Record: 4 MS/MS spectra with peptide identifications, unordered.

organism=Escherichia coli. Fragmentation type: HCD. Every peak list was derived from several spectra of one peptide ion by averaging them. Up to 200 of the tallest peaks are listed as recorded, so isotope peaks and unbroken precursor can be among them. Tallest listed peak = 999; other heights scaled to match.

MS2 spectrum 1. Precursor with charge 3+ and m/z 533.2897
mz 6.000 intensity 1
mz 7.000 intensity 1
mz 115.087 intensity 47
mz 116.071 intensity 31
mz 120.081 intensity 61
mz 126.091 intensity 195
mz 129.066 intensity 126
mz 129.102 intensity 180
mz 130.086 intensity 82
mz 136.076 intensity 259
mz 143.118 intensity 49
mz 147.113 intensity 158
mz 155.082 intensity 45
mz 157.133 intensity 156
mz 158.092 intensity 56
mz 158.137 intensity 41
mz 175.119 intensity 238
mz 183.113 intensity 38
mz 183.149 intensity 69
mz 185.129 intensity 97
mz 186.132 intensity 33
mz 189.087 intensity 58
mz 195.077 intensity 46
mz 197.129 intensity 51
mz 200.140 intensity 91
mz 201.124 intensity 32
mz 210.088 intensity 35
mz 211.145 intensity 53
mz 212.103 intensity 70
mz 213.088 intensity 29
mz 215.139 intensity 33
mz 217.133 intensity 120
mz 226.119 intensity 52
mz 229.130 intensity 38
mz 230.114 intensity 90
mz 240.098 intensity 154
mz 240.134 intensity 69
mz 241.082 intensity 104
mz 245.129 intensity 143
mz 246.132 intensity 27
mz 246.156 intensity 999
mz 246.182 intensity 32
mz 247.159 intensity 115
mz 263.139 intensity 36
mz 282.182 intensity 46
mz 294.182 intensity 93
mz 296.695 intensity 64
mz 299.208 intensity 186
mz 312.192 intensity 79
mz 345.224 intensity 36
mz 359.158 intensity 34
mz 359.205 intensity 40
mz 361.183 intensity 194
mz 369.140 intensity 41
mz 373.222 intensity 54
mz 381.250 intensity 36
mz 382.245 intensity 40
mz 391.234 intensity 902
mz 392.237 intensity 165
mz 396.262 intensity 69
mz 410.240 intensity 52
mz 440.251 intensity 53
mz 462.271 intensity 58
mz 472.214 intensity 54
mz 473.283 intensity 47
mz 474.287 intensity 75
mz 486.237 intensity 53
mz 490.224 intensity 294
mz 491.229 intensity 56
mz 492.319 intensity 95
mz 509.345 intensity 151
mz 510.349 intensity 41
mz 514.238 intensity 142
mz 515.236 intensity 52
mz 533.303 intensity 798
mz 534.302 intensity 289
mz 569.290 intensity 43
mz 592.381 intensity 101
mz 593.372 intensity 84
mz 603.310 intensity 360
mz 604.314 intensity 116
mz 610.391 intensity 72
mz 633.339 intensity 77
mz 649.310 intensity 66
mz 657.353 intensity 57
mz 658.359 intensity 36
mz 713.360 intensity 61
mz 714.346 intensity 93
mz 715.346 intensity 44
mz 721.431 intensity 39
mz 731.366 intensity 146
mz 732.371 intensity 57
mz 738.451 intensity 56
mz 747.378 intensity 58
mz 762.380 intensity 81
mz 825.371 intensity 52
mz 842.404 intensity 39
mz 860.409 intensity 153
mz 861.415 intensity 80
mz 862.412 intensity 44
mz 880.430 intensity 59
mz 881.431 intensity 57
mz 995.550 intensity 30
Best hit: KK[Acetyl]PLTQEQLEDAR
Match probability: 90%
Other candidates: K[Acetyl]KPLTQEQLEDAR (5%)
The peaks do not settle the modification site.
PTMs: acetylation on K2
Elemental formula: C68H116N20O24
Explained intensity: 47%
Bond coverage: 11 of 12
Residues whose order the peaks leave open: K1-K2
Annotation (best match):
126.091  imm. K(ac)-NH3
143.118  imm. K(ac)
158.092  y1-NH3
175.119  y1
183.149  internal PL-CO
197.129  internal LT-H2O
211.145  internal PL
212.103  internal TQ-H2O
215.139  internal LT
229.130  y2-NH3
230.114  internal TQ
246.156  y2
247.159  y2 13C
282.182  b2-NH3
294.182  internal PLT-H2O
296.695  b5-H2O 2+
299.208  b2
312.192  internal PLT
359.158  internal TQE
361.183  y3
381.250  internal K[Acetyl]PL
396.262  b3
440.251  internal PLTQ
472.214  y4-H2O
490.224  y4
491.229  y4 13C
492.319  b4-NH3
509.345  b4
510.349  b4 13C
569.290  internal PLTQE
592.381  b5-H2O
593.372  b5-NH3
603.310  y5
604.314  y5 13C
610.391  b5
713.360  y6-H2O
714.346  y6-NH3
715.346  y6-NH3 13C
721.431  b6-NH3
731.366  y6
732.371  y6 13C
738.451  b6
842.404  y7-H2O
860.409  y7
861.415  y7 13C
862.412  y7 13C2
995.550  b8

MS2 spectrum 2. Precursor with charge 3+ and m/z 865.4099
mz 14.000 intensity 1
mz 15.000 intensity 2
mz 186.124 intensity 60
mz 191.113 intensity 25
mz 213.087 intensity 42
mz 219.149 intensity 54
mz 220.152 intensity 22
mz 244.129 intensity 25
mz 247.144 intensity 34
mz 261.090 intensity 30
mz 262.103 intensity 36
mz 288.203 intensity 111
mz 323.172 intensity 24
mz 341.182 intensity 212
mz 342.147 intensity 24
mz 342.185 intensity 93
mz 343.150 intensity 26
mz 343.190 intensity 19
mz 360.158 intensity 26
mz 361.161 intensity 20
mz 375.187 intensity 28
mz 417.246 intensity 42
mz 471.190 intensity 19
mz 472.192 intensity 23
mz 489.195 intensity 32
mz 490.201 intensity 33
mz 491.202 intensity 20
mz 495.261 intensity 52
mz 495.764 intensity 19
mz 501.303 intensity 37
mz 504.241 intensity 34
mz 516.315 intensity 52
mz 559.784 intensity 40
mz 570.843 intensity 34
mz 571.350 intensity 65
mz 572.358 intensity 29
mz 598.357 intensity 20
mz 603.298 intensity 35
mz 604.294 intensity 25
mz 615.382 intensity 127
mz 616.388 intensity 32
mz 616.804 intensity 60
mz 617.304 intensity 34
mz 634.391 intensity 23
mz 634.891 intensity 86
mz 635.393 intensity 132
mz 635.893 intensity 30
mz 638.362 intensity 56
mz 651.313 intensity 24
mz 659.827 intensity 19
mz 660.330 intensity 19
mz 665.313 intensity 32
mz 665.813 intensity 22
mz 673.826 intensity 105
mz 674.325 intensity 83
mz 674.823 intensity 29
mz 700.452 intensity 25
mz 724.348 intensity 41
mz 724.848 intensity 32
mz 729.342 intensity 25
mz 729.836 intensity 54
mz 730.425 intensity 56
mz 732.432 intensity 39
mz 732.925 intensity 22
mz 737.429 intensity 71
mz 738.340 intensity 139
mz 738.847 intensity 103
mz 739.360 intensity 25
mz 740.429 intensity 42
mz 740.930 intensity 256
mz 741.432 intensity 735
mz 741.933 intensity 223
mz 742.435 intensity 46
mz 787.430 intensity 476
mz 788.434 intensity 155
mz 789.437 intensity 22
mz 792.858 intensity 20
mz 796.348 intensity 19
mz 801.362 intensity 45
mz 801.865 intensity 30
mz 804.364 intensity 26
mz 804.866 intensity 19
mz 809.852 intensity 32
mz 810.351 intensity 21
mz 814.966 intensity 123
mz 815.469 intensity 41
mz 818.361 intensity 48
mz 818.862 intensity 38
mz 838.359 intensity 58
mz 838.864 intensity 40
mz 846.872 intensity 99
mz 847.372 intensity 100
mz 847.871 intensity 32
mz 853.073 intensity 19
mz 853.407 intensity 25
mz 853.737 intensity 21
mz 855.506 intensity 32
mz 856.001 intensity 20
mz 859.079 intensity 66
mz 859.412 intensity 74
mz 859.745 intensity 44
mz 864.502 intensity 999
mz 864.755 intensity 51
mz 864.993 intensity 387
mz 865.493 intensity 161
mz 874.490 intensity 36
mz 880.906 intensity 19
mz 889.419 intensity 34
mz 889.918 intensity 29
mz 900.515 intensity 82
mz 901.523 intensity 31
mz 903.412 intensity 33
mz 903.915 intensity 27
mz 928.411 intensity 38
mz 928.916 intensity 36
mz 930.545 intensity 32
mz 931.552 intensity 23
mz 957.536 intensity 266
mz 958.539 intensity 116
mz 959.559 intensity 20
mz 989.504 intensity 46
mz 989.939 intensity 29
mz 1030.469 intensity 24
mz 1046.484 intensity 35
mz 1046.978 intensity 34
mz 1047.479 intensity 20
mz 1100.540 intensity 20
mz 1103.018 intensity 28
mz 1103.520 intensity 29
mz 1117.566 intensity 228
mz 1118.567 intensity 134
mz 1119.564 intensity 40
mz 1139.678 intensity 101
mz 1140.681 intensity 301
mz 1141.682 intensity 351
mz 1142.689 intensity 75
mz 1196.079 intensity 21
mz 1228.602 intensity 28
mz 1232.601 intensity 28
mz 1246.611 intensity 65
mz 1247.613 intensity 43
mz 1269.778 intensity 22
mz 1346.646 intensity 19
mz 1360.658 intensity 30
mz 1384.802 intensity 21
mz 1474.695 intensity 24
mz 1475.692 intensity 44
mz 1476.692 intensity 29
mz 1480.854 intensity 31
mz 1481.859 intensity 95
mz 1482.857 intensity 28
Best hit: [Carboxymethyl]-TTKLHVHDENNEC[Carboxymethyl]GIGDVVEIR
Match probability: 90%
Other candidates: none close
PTMs: carboxymethylation on the N-terminus and carboxymethylation on C13
Elemental formula: C107H172N32O41S
Explained intensity: 20%
Bond coverage: 9 of 21
Residues whose order the peaks leave open: T1-E9, N10-E12, G16-D17, I21-R22
Annotation:
288.203  y2
417.246  y3
516.315  y4
559.784  y10 2+
598.357  y5-NH3
615.382  y5
616.388  y5 13C
665.313  b11-H2O 2+
665.813  b11-H2O 2+ 13C
729.342  y13-H2O 2+
729.836  b12-H2O 2+
738.340  y13 2+
738.847  y13 2+ 13C
739.360  y13 2+ 13C2
787.430  y7
788.434  y7 13C
789.437  y7 13C2
900.515  y8
901.523  y8 13C
957.536  y9
958.539  y9 13C
1100.540  y10-H2O
1475.692  y13
1476.692  y13 13C

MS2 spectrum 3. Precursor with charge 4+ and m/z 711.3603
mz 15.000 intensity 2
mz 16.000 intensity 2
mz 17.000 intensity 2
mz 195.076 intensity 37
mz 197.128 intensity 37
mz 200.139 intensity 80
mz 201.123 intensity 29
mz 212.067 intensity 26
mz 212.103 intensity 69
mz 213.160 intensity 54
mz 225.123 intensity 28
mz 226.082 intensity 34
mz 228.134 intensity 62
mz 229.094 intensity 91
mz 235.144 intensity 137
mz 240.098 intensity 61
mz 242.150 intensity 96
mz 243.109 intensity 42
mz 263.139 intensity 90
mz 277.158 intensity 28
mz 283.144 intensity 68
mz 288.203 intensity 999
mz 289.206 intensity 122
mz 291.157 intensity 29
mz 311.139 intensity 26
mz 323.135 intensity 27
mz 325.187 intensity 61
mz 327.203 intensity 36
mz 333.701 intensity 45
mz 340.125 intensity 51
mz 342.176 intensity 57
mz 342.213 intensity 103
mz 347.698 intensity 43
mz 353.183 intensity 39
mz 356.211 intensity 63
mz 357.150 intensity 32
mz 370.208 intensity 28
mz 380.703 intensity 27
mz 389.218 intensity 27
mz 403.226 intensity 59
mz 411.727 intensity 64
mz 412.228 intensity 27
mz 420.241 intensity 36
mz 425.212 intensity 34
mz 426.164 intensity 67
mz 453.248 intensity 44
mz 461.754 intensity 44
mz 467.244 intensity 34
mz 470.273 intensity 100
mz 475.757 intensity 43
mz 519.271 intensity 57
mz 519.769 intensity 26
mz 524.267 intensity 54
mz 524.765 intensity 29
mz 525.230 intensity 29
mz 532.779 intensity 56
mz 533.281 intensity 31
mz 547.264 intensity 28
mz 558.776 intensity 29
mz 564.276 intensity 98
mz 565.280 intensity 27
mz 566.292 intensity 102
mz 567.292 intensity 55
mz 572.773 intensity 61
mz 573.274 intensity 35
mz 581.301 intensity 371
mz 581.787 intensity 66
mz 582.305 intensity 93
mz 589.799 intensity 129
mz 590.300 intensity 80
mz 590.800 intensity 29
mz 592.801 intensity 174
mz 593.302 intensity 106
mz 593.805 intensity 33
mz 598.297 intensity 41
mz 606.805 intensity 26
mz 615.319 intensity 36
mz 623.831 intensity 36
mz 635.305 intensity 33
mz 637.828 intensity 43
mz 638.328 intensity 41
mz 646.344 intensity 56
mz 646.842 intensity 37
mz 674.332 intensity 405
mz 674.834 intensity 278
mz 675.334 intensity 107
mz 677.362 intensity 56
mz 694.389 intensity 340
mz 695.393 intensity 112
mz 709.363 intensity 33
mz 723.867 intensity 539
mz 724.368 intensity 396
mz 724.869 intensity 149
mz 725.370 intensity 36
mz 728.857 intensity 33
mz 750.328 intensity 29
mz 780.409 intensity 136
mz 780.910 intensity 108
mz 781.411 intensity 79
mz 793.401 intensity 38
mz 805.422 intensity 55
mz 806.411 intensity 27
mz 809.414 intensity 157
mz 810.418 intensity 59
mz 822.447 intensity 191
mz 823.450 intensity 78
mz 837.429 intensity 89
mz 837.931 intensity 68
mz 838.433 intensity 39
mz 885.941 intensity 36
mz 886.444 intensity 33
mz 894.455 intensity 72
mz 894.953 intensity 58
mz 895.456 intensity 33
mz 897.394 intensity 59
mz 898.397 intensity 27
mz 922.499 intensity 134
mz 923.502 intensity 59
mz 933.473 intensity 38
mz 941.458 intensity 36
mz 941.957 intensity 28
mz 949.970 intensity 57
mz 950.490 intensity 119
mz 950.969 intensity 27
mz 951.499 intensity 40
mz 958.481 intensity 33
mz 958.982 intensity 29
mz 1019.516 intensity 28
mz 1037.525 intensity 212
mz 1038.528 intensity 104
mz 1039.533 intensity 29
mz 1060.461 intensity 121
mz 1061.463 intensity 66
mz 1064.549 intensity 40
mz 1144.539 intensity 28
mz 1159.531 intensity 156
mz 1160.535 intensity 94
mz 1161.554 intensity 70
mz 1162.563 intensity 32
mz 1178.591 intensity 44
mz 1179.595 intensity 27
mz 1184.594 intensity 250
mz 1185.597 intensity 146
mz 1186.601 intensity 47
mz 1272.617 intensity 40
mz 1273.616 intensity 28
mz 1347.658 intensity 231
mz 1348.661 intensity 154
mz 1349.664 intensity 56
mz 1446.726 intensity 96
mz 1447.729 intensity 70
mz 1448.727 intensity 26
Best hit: LQM[Carbamidomethyl]QQLQQNNIVYFDLDKYDIR
Match probability: 95%
Other candidates: none close
PTMs: carbamidomethylation on M3
Elemental formula: C126H196N34O39S
Explained intensity: 65%
Bond coverage: 15 of 21
Residues whose order the peaks leave open: L1-Q2, M3-Q7, I21-R22
Annotation:
200.139  internal NI-CO
213.160  internal IV
225.123  b2-NH3
228.134  internal NI
229.094  internal NN
235.144  internal VY-CO
242.150  b2
243.109  internal QN
263.139  internal VY
283.144  internal YF-CO
288.203  y2
289.206  y2 13C
311.139  internal YF
327.203  internal NIV
342.176  internal NNI
347.698  y5 2+
357.150  internal QNN
370.208  internal QQL
403.226  y3
426.164  internal YFD
461.754  y7 2+
519.271  y8 2+
519.769  y8 2+ 13C
525.230  internal VYFD
566.292  y4
567.292  y4 13C
592.801  y9 2+
593.302  y9 2+ 13C
593.805  y9 2+ 13C2
674.332  y10 2+
674.834  y10 2+ 13C
675.334  y10 2+ 13C2
677.362  y5-NH3
694.389  y5
695.393  y5 13C
723.867  y11 2+
724.368  y11 2+ 13C
724.869  y11 2+ 13C2
725.370  y11 2+ 13C3
780.409  y12 2+
780.910  y12 2+ 13C
781.411  y12 2+ 13C2
809.414  y6
810.418  y6 13C
837.429  y13 2+
837.931  y13 2+ 13C
838.433  y13 2+ 13C2
885.941  y14-NH3 2+
886.444  y14-NH3 2+ 13C
894.455  y14 2+
894.953  y14 2+ 13C
895.456  y14 2+ 13C2
922.499  y7
923.502  y7 13C
949.970  y15-NH3 2+
958.481  y15 2+
958.982  y15 2+ 13C
1019.516  y8-H2O
1037.525  y8
1038.528  y8 13C
1039.533  y8 13C2
1184.594  y9
1185.597  y9 13C
1186.601  y9 13C2
1347.658  y10
1348.661  y10 13C
1349.664  y10 13C2
1446.726  y11
1447.729  y11 13C
1448.727  y11 13C2

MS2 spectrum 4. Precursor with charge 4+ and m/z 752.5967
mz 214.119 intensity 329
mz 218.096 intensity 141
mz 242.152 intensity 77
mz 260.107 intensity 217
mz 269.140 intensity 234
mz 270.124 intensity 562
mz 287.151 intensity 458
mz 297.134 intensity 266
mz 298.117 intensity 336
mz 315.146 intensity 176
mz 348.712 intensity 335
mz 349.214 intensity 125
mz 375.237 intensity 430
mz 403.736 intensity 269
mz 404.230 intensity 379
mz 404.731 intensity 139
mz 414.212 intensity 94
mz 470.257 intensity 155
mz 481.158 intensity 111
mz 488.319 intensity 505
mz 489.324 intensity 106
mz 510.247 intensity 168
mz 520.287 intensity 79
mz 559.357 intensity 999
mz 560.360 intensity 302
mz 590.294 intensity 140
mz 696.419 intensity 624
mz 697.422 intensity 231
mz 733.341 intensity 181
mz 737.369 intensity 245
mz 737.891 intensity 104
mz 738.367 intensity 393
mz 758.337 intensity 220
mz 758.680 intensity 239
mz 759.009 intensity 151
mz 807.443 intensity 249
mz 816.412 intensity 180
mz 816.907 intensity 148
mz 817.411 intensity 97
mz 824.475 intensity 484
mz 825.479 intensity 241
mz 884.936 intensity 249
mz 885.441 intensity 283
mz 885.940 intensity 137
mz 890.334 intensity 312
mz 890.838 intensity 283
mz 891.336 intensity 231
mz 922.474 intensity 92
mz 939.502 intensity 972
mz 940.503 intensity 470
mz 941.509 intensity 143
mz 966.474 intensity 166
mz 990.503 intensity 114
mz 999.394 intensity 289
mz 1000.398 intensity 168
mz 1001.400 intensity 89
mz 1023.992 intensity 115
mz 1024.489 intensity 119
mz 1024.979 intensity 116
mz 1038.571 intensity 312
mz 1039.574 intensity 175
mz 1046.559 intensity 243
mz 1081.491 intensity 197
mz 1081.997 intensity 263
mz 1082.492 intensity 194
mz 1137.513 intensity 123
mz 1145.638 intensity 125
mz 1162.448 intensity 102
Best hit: QWVNMQDDYHC[Carbamidomethyl]IYCIVDQHAITVR
Match probability: 90%
Other candidates: none close
PTMs: carbamidomethylation on C11
Elemental formula: C131H195N37O39S3
Explained intensity: 61%
Bond coverage: 9 of 23
Residues whose order the peaks leave open: Q1-W2, N4-I15, T22-R24
Annotation:
214.119  internal VN
260.107  internal MQ
287.151  a2
297.134  b2-H2O
298.117  b2-NH3
315.146  b2
348.712  y6 2+
349.214  y6 2+ 13C
375.237  y3
403.736  y7-H2O 2+
404.230  y7-NH3 2+
404.731  y7-NH3 2+ 13C
414.212  b3
470.257  y8 2+
488.319  y4
489.324  y4 13C
510.247  b4-H2O
559.357  y5
560.360  y5 13C
696.419  y6
697.422  y6 13C
807.443  y7-NH3
824.475  y7
825.479  y7 13C
922.474  y8-NH3
939.502  y8
940.503  y8 13C
941.509  y8 13C2
999.394  b8-H2O
1000.398  b8-H2O 13C
1001.400  b8-H2O 13C2
1038.571  y9
1039.574  y9 13C